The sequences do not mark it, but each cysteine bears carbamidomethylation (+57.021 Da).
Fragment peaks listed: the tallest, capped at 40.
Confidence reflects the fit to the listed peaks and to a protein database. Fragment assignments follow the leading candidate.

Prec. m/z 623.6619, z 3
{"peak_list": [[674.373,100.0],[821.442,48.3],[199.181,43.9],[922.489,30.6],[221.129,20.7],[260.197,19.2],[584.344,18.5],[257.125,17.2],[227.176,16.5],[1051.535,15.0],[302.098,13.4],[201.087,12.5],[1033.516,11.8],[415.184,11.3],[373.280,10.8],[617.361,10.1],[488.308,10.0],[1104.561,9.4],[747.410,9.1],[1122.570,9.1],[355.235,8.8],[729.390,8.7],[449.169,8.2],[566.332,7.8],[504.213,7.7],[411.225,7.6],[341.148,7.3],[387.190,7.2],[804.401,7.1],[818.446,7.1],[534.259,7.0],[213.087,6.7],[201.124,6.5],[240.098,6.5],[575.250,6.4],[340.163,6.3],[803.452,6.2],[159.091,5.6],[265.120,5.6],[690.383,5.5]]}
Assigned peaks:
260.197: y2
373.280: y3
488.308: y4
674.373: y6
821.442: y7
411.225: y7^2+
922.489: y8
1051.535: y9
1122.570: y10
227.176: b2
355.235: b3
584.344: b5
747.410: b6
818.446: b7
1033.516: y9-18
1104.561: y10-18
566.332: b5-18
729.390: b6-18
199.181: a2
201.087: int AE
257.125: int QQ
265.120: int TY
302.098: int GED
415.184: int GEDL
449.169: int FGED
First choice: LIQQTYAETFGEDLLK, 0.99
Precursor mass error: +3.8 ppm
Bonds covered: 11 of 15
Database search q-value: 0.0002
Measured neutral mass: 1867.964 Da
Order taken from the database: Q4-T5, G11-E12, L15-K16

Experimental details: Taxon: Nicotiana benthamiana. Recorded for this sample: material: leaf; treatment: biotin labelling; time: 2 h; extract: streptavidin enrichment of biotinylated proteins. Protease used: trypsin. MS2 spectra: HCD, acquired on Q Exactive.